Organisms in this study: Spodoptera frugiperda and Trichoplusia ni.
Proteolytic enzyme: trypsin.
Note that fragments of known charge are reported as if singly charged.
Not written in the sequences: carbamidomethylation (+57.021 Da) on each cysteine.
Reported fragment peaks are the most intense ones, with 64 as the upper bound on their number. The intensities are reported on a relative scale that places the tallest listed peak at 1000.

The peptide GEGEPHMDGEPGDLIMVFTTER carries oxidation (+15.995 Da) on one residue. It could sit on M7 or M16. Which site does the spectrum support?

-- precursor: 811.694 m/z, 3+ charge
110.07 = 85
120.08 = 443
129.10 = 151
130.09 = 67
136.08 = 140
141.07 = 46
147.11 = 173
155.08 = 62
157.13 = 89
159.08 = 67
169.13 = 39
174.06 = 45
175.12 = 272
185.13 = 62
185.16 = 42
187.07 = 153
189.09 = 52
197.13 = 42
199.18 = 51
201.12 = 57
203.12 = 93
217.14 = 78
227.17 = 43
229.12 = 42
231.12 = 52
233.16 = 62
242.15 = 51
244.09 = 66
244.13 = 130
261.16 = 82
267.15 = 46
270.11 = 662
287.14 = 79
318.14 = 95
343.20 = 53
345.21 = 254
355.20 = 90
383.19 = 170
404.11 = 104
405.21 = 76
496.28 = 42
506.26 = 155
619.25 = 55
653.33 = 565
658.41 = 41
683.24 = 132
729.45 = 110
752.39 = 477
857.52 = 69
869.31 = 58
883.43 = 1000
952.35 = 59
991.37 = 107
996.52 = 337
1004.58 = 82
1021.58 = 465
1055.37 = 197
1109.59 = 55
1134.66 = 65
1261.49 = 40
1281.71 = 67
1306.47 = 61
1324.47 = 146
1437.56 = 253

M7, not M16, is consistent with y(7) at 883.43, y(8) at 996.52 and b(14) at 1437.56. The position is M7, as in GEGEPHM[+15.9949]DGEPGDLIMVFTTER.

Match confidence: 99%
Matched peaks:
175.12,y(1)
405.21,y(3)
506.26,y(4)
653.33,y(5)
752.39,y(6)
883.43,y(7)
996.52,y(8)
1109.59,y(9)
187.07,b(2)
244.09,b(3)
869.31,b(8)
1055.37,b(10)
1324.47,b(13)
1437.56,b(14)
287.14,y(2)-NH3
991.37,b(10)-CH4SO
1306.47,b(13)-H2O
159.08,a(2)
155.08,int. PG
199.18,int. LI-CO
201.12,int. DL-CO
203.12,int. MV-CO
227.17,int. LI
229.12,int. DL
231.12,int. MV
270.11,int. PGD
383.19,int. PGDL
496.28,int. PGDLI
683.24,int. PHM[+15.9949]DGE
110.07,H immonium
120.08,F immonium